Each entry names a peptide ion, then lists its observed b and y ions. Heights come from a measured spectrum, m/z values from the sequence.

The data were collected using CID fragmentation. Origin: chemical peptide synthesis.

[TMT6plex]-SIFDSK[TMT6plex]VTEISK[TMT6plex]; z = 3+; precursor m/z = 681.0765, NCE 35
317.20|14% [b1]
376.28|19% [y1]
403.74|2% [y5(2+)]
430.29|14% [b2]
463.31|34% [y2]
568.84|16% [b6(2+)]
576.39|35% [y3]
577.35|23% [b3]
618.37|43% [b7(2+)]
631.91|7% [y7(2+)]
668.90|18% [b8(2+)]
692.38|100% [b4]
705.43|13% [y4]
733.42|40% [b9(2+)]
779.41|3% [b5]
789.96|30% [b10(2+)]
806.48|65% [y5]
833.48|11% [b11(2+)]
863.01|23% [y11(2+)]
905.55|13% [y6]

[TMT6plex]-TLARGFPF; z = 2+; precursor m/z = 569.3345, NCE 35
263.14|100% [y2]
331.22|16% [b1]
336.22|43% [b4(2+)]
364.73|24% [b5(2+)]
404.23|1% [y7(2+)]
410.21|5% [y3]
438.27|65% [b6(2+)]
444.30|15% [b2]
467.23|3% [y4]
486.80|58% [b7(2+)]
515.34|16% [b3]
623.33|4% [y5]
671.44|13% [b4]
694.37|14% [y6]
728.46|4% [b5]
807.45|32% [y7]
875.53|24% [b6]

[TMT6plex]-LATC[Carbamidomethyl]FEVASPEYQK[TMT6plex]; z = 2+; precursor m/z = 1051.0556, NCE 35
343.25|11% [b1]
376.28|14% [y1]
414.29|13% [b2]
504.33|12% [y2]
515.34|12% [b3]
667.40|31% [y3]
675.37|15% [b4]
793.89|1% [y11(2+)]
796.44|5% [y4]
822.44|20% [b5]
893.49|97% [y5]
951.48|100% [b6]
980.53|69% [y6]
1121.59|57% [b8]
1150.63|30% [y8]
1208.62|46% [b9]
1279.67|17% [y9]
1426.74|15% [y10]
1434.71|12% [b11]
1586.77|10% [y11]
1597.78|3% [b12]
1687.82|13% [y12]
1725.84|5% [b13]
1758.86|15% [y13]

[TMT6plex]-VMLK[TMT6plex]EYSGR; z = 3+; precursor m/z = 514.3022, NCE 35
175.12|8% [y1]
232.14|2% [y2]
306.14|3% [y5(2+)]
319.17|3% [y3]
329.24|15% [b1]
460.28|10% [b2]
465.81|33% [b4(2+)]
482.24|44% [y4]
484.77|5% [y6(2+)]
530.34|100% [b5(2+)]
541.31|10% [y7(2+)]
573.36|5% [b3]
606.83|38% [y8(2+)]
611.87|44% [b6(2+)]
655.38|54% [b7(2+)]
683.89|53% [b8(2+)]
1212.66|2% [y8]

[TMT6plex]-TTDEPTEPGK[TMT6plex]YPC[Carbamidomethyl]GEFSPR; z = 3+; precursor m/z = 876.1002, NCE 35
331.22|5% [b1]
359.20|2% [y3]
432.27|3% [b2]
475.21|1% [y8(2+)]
506.27|15% [y4]
547.29|63% [b3]
556.75|1% [y9(2+)]
635.31|2% [y5]
676.34|31% [b4]
692.34|3% [y6]
735.37|9% [y10(2+)]
757.91|29% [b10(2+)]
763.88|3% [y11(2+)]
773.39|2% [b5]
812.41|100% [y12(2+)]
839.44|77% [b11(2+)]
852.37|6% [y7]
887.97|1% [b12(2+)]
927.46|4% [y14(2+)]
949.42|25% [y8]
967.98|6% [b13(2+)]
975.98|63% [y15(2+)]
996.49|3% [b14(2+)]
1003.48|43% [b7]
1040.50|80% [y16(2+)]
1061.01|35% [b15(2+)]
1098.02|7% [y17(2+)]
1112.48|15% [y9]
1134.55|8% [b16(2+)]
1148.54|13% [y18(2+)]
1157.55|3% [b9]
1178.06|11% [b17(2+)]
1226.59|12% [b18(2+)]
1469.74|3% [y10]
1623.82|7% [y12]
1677.87|2% [b11]

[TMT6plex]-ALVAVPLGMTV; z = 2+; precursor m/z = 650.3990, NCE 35
219.13|7% [y2]
407.20|1% [y4]
414.29|2% [b2]
513.36|4% [b3]
520.28|2% [y5]
584.40|6% [b4]
617.33|84% [y6]
683.47|100% [b5]
716.40|4% [y7]
787.44|2% [y8]
893.60|6% [b7]
950.62|6% [b8]
999.59|1% [y10]
1081.66|19% [b9]

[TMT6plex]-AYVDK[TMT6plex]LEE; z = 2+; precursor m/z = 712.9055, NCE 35
301.21|10% [b1]
464.27|12% [b2]
481.27|2% [y6(2+)]
518.32|29% [b5(2+)]
562.81|2% [y7(2+)]
563.34|8% [b3]
574.86|38% [b6(2+)]
639.38|100% [b7(2+)]
678.37|72% [b4]
747.45|63% [y4]
862.47|14% [y5]
961.54|12% [y6]
1124.60|15% [y7]

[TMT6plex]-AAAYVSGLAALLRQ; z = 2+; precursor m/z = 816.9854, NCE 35
301.21|17% [b1]
303.18|1% [y2]
372.24|26% [b2]
416.26|11% [y3]
443.28|38% [b3]
529.35|5% [y4]
600.38|10% [y5]
606.34|48% [b4]
671.42|14% [y6]
705.41|37% [b5]
743.95|100% [b13(2+)]
784.50|5% [y7]
792.45|18% [b6]
841.53|20% [y8]
849.47|21% [b7]
928.56|55% [y9]
962.55|19% [b8]
1027.63|37% [y10]
1033.59|19% [b9]
1104.63|18% [b10]
1190.69|34% [y11]
1217.71|11% [b11]
1261.73|29% [y12]
1330.79|5% [b12]
1332.76|30% [y13]